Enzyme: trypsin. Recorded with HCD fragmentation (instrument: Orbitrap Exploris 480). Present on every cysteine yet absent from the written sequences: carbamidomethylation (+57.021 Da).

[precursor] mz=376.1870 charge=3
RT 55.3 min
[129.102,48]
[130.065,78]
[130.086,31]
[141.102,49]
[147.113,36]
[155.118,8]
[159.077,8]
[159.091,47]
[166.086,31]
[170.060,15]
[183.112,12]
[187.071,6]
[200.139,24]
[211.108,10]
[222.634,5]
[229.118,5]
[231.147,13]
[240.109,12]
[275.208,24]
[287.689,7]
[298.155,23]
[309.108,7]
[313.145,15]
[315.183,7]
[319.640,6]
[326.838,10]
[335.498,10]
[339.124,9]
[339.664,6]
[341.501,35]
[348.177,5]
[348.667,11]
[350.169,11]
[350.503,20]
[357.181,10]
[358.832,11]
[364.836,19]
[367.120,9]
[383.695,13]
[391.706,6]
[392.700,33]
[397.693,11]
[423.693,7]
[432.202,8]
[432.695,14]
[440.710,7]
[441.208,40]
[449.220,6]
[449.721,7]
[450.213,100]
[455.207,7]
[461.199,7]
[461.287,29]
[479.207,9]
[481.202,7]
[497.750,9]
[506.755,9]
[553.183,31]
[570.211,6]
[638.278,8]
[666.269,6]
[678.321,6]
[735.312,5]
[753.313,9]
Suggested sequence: NLDADIWKK + an aluminium ion in place of three protons (+23.958 Da) (site open)
Reliability: very likely, 90%
What each peak is: 129.102 -> y(1)-H2O, 130.086 -> y(1)-NH3, 147.113 -> y(1), 159.077 -> DA-CO internal, 159.091 -> immonium W, 187.071 -> DA internal, 200.139 -> a(2), 211.108 -> b(2)-NH3, 222.634 -> y(3)-NH3^2+, 229.118 -> LD internal, 231.147 -> y(3)^2+, 275.208 -> y(2), 287.689 -> y(4)^2+, 315.183 -> WK internal, 348.177 -> y(5)-H2O^2+, 348.667 -> y(5)-NH3^2+, 357.181 -> y(5)^2+, 383.695 -> y(6)-H2O^2+, 392.700 -> y(6)^2+, 441.208 -> y(7)-H2O^2+, 450.213 -> y(7)^2+, 461.287 -> y(3), 497.750 -> y(8)-H2O^2+, 506.755 -> y(8)^2+, 553.183 -> b(5), 666.269 -> b(6)